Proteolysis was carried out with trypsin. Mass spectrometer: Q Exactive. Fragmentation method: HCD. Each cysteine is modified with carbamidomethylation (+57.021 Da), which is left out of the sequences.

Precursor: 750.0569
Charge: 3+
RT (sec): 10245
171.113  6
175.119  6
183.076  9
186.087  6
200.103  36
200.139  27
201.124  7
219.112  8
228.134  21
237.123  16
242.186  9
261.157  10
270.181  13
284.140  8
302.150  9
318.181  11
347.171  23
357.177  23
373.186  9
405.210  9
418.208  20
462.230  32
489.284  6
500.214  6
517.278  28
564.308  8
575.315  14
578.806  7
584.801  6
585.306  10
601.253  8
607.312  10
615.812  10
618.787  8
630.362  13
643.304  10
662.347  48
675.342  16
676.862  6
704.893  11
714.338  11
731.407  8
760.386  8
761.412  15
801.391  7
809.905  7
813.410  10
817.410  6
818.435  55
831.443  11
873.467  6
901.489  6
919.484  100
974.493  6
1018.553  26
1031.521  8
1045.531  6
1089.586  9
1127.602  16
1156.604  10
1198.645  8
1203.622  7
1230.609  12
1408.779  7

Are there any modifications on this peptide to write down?
Yes, it is modified: deamidation on N8.

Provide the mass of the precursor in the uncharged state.
Using (m/z − 1.00728) × 3, the mass is 2247.149 Da.

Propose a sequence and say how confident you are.
1. AQFAVLTN[Deamidated]GAANAVTGVSLGGSNK (probable, 95%)

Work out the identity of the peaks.
171.11 [AV internal], 183.08 [b2-NH3], 186.09 [AN internal], 200.10 [b2], 201.12 [VT internal], 219.11 [FA internal], 228.13 [LGG internal], 261.16 [y2], 318.18 [FAV internal], 347.17 [b3], 405.21 [y4], 418.21 [b4], 462.23 [y5], 489.28 [a5], 517.28 [b5], 575.32 [y6], 630.36 [b6], 662.35 [y7], 731.41 [b7], 761.41 [y8], 801.39 [y18-NH3++], 809.91 [y18++], 818.44 [y9], 919.48 [y10], 974.49 [b10], 1018.55 [y11], 1045.53 [b11], 1089.59 [y12], 1203.62 [y13], 1230.61 [b13]